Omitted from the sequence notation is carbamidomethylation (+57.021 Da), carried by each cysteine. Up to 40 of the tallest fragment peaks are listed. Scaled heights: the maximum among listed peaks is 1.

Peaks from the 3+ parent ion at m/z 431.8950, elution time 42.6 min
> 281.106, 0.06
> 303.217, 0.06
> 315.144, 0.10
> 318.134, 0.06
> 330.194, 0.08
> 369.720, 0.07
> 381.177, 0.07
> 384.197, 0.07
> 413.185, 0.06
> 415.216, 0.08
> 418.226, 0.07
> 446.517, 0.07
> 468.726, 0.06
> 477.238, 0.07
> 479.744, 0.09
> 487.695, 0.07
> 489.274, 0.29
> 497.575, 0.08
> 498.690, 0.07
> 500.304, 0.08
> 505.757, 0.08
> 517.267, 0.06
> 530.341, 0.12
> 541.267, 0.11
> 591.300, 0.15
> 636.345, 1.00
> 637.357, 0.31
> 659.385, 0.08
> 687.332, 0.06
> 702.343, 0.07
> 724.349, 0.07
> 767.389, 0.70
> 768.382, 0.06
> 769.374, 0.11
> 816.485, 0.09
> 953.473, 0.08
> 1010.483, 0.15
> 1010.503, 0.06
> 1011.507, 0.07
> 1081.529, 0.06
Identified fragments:
303.217  y2
315.144  int AGW
384.197  y6^2+
468.726  y7-17^2+
477.238  y7^2+
489.274  y4
505.757  y8^2+
541.267  y9^2+
636.345  y5
767.389  y6
953.473  y7
1010.483  y8
1081.529  y9
Peptide: IVAGWMFADRK, very strong
Precursor error: -5.2 ppm
Share of listed intensity explained: 55%
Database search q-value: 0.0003
Species: Candidatus Lokiarchaeum
Observed mass: 1292.663 Da

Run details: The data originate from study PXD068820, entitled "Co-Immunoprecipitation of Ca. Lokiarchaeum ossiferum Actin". The specimen is from Candidatus Lokiarchaeum ossiferum. Recorded for this sample: material: formaldehyde-crosslinked cell lysate; treatment: anti-Lokiactin antibody pull-down; extract: immunoprecipitation, on-bead digest. The digest was prepared with trypsin. The instrument was timsTOF HT.